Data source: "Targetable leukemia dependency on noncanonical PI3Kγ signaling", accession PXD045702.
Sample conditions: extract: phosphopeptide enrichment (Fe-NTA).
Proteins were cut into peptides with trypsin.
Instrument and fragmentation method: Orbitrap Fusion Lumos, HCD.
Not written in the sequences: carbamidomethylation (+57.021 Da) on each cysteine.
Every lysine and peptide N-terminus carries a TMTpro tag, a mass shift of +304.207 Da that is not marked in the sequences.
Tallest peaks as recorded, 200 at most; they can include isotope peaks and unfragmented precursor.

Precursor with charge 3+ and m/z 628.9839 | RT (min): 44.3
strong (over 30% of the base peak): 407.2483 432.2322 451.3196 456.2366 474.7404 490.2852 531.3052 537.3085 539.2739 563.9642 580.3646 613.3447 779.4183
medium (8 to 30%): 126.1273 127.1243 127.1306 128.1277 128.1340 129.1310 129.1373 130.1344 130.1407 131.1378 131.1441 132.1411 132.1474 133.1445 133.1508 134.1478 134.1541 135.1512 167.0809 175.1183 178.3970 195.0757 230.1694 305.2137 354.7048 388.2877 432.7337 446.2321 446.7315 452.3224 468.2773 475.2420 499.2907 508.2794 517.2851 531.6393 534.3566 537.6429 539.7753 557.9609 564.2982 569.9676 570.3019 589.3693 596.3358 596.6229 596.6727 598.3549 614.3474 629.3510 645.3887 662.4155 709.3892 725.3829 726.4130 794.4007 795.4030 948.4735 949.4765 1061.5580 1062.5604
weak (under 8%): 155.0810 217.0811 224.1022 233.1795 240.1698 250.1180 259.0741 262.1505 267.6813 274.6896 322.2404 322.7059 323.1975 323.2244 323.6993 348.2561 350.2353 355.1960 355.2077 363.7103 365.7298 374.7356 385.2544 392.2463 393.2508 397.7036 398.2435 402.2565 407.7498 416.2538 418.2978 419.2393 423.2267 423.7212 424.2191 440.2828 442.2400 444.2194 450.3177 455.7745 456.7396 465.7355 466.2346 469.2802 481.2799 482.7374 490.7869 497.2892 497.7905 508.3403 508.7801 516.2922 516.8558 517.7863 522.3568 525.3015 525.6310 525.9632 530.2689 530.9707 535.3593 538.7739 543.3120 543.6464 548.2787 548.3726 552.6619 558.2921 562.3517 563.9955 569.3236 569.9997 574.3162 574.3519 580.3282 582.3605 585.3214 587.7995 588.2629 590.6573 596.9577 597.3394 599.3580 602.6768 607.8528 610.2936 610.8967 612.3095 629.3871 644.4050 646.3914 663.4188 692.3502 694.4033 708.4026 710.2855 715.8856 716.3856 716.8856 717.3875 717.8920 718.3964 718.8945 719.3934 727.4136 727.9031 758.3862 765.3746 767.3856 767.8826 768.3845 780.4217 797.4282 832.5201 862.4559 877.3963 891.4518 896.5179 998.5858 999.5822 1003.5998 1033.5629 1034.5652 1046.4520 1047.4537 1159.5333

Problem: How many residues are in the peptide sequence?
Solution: 10 amino acid residues.

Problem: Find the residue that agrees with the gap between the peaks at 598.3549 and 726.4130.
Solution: Between the peaks lies a gap of 128.0581, matching glutamine (Q), for which the residue mass is 128.0586.

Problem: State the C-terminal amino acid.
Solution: Lysine, i.e. K.

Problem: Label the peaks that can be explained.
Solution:
126.1273 reporter
127.1243 reporter
127.1306 reporter
128.1277 reporter
128.1340 reporter
129.1310 reporter
129.1373 reporter
130.1344 reporter
130.1407 reporter
131.1378 reporter
131.1441 reporter
132.1411 reporter
132.1474 reporter
133.1445 reporter
133.1508 reporter
134.1478 reporter
134.1541 reporter
135.1512 reporter
305.2137 whole tag
355.1960 y3-NH3 2+
363.7103 y3 2+
440.2828 a1
451.3196 y1
452.3224 y1 isotope
468.2773 b1
469.2802 b1 isotope
497.2892 y6 2+
497.7905 y6 2+ isotope
534.3566 y2-CH4SO
535.3593 y2-CH4SO isotope
596.3358 b2
598.3549 y2
599.3580 y2 isotope
662.4155 y3-CH4SO
663.4188 y3-CH4SO isotope
708.4026 y3-H2O
709.3892 y3-NH3
725.3829 b3
726.4130 y3
727.4136 y3 isotope
794.4007 b4-H3PO4
795.4030 b4-H3PO4 isotope
832.5201 y5-CH4SO
891.4518 b5-H3PO4
896.5179 y5
948.4735 b6-H3PO4
949.4765 b6-H3PO4 isotope
1046.4520 b6
1047.4537 b6 isotope
1061.5580 b7-H3PO4
1062.5604 b7-H3PO4 isotope
1159.5333 b7

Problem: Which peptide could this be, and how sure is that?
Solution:
1. YQES(+79.97)PGIQM(+15.99)K (99%)

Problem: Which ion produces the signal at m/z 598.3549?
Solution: m/z 598.3549, ion y2, the last 2 residues (MK), charge 1+.

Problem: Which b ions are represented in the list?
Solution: b1, b2, b3, b6 and b7.

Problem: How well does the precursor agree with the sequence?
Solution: The calculated m/z equals 628.9856; accordingly, the error equals -2.7 ppm.